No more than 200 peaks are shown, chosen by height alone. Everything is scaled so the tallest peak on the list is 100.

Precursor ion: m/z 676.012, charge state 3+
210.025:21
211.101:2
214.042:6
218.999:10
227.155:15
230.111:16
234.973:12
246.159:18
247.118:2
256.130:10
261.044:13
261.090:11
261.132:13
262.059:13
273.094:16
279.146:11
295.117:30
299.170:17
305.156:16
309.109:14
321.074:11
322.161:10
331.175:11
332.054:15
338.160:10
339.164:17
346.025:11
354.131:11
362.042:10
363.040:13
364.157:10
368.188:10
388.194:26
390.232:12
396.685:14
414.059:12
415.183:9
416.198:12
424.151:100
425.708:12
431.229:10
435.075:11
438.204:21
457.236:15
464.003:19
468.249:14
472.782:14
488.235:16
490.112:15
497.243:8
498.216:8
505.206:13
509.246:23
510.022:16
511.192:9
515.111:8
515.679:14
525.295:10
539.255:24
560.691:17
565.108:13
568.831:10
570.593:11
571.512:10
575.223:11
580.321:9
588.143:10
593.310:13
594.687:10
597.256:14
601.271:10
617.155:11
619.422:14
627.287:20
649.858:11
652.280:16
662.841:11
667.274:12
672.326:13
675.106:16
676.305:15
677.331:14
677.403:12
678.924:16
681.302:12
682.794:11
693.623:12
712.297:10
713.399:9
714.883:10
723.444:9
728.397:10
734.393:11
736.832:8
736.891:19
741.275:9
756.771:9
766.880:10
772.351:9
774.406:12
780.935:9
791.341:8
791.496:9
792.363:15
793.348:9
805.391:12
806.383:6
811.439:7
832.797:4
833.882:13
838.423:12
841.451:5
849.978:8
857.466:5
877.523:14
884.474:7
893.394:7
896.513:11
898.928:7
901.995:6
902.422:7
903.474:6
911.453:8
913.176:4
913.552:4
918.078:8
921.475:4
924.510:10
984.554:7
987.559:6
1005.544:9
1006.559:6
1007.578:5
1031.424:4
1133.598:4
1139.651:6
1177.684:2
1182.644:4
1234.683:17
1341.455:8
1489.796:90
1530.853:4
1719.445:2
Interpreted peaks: 619.422: y5 | 1234.683: y11 | 1489.796: y14 | 295.117: b2 | 424.151: b3 | 792.363: b7 | 893.394: b8 | 987.559: y9-H2O | 736.891: y14-NH3++ | 857.466: y16-H2O++
Candidate: YMEIPGTTQEDAAFLLVK 0.60; or something unlisted 0.40
Neutral mass: 2025.014 Da

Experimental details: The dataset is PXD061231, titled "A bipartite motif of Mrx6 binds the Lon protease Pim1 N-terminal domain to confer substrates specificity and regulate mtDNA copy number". Derived from Saccharomyces cerevisiae. The study asks how the Pet20-domain protein Mrx6, with Pet20 and Mam33, regulates mitochondrial DNA copy number in budding yeast through the Lon protease Pim1. Mitochondrial proteomes and immunoprecipitates from wild-type and mutant strains were analysed by LC-MS/MS to find proteins stabilised when the Mrx6-Pim1 interaction is lost. The sample: material: mitochondria. Protease: trypsin. Recorded on impact II. The peak lists were processed by MaxQuant, which moves fragments of known charge to their 1+ m/z.